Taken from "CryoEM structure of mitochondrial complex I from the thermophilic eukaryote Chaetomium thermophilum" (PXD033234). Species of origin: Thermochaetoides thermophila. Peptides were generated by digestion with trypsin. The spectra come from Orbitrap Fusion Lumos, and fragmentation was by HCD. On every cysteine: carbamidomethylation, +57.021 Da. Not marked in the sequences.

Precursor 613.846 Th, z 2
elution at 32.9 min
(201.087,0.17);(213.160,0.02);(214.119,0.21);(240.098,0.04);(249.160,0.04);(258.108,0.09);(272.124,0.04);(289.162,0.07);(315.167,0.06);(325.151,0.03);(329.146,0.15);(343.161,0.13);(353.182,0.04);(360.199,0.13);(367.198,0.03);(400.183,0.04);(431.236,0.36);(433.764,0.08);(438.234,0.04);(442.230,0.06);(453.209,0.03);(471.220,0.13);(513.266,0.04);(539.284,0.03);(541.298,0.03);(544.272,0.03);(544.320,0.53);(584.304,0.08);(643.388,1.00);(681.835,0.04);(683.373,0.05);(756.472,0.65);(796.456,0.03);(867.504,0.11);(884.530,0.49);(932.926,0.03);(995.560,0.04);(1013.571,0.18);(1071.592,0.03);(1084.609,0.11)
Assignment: AAAEQIVLAANR - very strong, 99%
PTMs: none; Matched intensity: 90%; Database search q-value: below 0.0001; Protein match: Sterol-4-alpha-carboxylate 3-dehydrogenase ERG26, decarboxylating (CTHT_0009530, G0S0C5); Position in protein: 162-173; Taxon: Chaetomium thermophilum; Observed mass: 1225.677 Da
Explained peaks:
(201.087,0.17) <internal AE>;(213.160,0.02) <internal IV>;(214.119,0.21) <b3>;(240.098,0.04) <internal EQ-H2O>;(249.160,0.04) <unknown>;(258.108,0.09) <internal EQ>;(272.124,0.04) <internal AAE>;(289.162,0.07) <y2>;(315.167,0.06) <a4>;(325.151,0.03) <b4-H2O>;(329.146,0.15) <internal AEQ>;(343.161,0.13) <b4>;(353.182,0.04) <unknown>;(360.199,0.13) <y3>;(367.198,0.03) <unknown>;(400.183,0.04) <internal AAEQ>;(431.236,0.36) <y4>;(433.764,0.08) <unknown>;(438.234,0.04) <unknown>;(442.230,0.06) <internal AEQI>;(453.209,0.03) <b5-H2O>;(471.220,0.13) <b5>;(513.266,0.04) <unknown>;(539.284,0.03) <unknown>;(541.298,0.03) <unknown>;(544.272,0.03) <unknown>;(544.320,0.53) <y5>;(584.304,0.08) <b6>;(643.388,1.00) <y6>;(681.835,0.04) <unknown>;(683.373,0.05) <b7>;(756.472,0.65) <y7>;(796.456,0.03) <b8>;(867.504,0.11) <unknown>;(884.530,0.49) <y8>;(932.926,0.03) <unknown>;(995.560,0.04) <y9-H2O>;(1013.571,0.18) <y9>;(1071.592,0.03) <unknown>;(1084.609,0.11) <y10>